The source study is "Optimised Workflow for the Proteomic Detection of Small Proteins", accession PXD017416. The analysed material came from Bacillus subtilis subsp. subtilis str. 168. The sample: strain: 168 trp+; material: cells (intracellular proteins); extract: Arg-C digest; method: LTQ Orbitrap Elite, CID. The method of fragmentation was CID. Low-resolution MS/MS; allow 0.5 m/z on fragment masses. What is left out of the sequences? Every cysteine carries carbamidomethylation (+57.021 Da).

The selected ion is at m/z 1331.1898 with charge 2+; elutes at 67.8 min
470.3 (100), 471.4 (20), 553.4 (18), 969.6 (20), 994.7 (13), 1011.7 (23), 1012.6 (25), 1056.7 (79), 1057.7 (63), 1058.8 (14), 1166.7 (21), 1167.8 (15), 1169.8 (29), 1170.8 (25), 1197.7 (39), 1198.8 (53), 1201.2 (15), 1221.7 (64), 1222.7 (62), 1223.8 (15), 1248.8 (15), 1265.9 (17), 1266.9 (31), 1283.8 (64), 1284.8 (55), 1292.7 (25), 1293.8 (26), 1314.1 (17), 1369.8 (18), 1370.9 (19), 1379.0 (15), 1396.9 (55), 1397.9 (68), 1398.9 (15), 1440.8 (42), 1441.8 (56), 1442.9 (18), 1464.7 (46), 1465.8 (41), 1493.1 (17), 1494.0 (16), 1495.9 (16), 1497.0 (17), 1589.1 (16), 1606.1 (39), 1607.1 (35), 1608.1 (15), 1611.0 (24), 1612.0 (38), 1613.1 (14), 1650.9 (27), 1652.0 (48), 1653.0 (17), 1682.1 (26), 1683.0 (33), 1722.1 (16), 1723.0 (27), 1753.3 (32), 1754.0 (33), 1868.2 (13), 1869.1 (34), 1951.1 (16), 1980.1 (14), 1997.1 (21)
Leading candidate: LPSAAIIQDAADVLNISADELAPPEK - highly likely
Chemical formula: C117H193N29O41
Explained intensity: 42%
Cleavages seen: 11 of 25
Protein: Uncharacterized HTH-type transcriptional regulator YazB (yazB, O31417)
Species: Bacillus subtilis
Observed mass: 2660.365 Da
Residues the ladder does not order: L1-I6, I7-Q8, D9-A10, A18-A22, P23-K26
Fragment ions: 470.3: y4+; 471.4: y4+ isotope; 553.4: b6+; 969.6: y9+; 1056.7: y10+; 1057.7: y10+ isotope; 1166.7: b12+; 1167.8: b12+ isotope; 1169.8: y11+; 1170.8: y11+ isotope; 1248.8: b13-NH3+; 1265.9: b13+ or y25-H2O++; 1283.8: y12+; 1284.8: y12+ isotope; 1379.0: b14+; 1396.9: y13+; 1495.9: y14+; 1497.0: y14+ isotope; 1606.1: b16+; 1607.1: b16+ isotope; 1611.0: y15+; 1682.1: y16+; 1683.0: y16+ isotope; 1868.2: y18+